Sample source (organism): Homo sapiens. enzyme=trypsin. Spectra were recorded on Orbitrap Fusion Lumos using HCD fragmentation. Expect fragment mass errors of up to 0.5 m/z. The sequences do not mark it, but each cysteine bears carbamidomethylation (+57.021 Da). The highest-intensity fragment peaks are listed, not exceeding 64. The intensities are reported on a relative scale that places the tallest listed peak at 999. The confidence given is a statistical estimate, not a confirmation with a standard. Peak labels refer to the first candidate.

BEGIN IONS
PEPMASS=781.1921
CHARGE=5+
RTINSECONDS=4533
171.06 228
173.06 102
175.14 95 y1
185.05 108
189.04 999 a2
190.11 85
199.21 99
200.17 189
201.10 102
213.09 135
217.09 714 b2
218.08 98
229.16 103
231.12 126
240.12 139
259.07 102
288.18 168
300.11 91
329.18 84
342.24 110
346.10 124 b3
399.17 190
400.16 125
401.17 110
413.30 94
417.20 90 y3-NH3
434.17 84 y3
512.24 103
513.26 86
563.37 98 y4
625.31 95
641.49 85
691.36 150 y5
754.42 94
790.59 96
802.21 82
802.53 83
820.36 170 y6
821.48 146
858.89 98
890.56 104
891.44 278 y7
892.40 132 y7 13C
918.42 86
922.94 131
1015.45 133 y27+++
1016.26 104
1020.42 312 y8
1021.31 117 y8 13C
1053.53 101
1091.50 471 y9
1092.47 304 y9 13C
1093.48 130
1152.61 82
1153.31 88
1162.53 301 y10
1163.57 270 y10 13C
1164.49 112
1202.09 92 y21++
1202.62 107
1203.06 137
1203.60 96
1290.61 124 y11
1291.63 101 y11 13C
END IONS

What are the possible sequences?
{"SEETADLLAEKAQITEEEAKLLAQKAAEAEQEMQR": "high"}

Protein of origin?
Merlin (NF2, P35240), residues 377 to 411.